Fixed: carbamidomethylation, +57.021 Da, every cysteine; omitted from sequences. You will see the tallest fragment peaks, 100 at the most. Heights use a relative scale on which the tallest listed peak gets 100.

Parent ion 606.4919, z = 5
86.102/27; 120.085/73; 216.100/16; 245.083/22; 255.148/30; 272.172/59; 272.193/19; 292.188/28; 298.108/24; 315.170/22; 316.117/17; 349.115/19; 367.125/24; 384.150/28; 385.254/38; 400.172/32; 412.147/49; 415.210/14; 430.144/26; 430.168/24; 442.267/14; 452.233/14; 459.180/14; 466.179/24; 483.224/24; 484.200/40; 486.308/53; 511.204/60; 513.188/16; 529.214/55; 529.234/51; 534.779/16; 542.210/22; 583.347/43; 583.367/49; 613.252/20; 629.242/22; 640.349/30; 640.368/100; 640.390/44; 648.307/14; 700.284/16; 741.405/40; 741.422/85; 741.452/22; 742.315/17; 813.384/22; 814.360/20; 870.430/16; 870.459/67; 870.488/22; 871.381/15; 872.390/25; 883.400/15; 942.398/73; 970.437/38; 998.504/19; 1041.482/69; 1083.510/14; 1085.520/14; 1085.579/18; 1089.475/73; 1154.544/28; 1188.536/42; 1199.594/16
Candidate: EDANVFASAMMHALEVLNSQETGPTLPR - 0.90
Modified residues: none; Formula: C129H206N36O44S2; Error: -6.6 ppm; Matched intensity: 32%; Cleavages seen: 11 of 27; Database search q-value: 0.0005; Species: Homo sapiens
Fragment matches:
255.148	y2-NH3+
272.172	y2+
298.108	b3-H2O+
316.117	b3+
385.254	y3+
412.147	b4-H2O+
459.180	internal NSQE
486.308	y4+
529.234	b5+
534.779	y10-NH3++
583.347	y5+
640.368	y6+
741.422	y7+
870.459	y8+
1085.579	y10+
1199.594	y11+

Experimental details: Sample organism: Homo sapiens. The sample: strain: 201B7 induced pluripotent stem cell line (passage 32); material: cell lysate tryptic digest. Proteins were proteolysed with trypsin. Measured on TripleTOF 5600.